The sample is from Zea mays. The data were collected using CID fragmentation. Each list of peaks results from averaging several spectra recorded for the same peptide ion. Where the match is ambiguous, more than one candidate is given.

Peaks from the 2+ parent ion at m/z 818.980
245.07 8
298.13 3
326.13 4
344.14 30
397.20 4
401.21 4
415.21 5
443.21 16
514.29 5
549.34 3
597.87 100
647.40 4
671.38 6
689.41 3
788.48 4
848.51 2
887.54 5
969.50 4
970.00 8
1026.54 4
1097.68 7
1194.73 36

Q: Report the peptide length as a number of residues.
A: The peptide has 15 residues.

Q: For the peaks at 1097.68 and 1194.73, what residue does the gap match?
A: Spacing 97.05 -> proline (P), residue mass 97.05.

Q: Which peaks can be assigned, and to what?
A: 597.87 [y11^2] | 1194.73 [y11] | 344.14 [b3] | 443.21 [b4] | 245.07 [b2] | 1097.68 [y10] | 887.54 [y8] | 415.21 [a4] | 326.13 [b3-H2O] | 788.48 [y7] | 647.40 [y12^2] | 549.34 [y10^2] | 689.41 [y6]

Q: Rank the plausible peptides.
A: EDVVPPIVVLQTLSK - 99%

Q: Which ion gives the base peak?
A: Peak m/z 597.87 -> y11^2: the last 11 residues (PPIVVLQTLSK), charge 2+.

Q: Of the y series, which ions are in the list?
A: y6, y7, y8, y10, y11 and y12.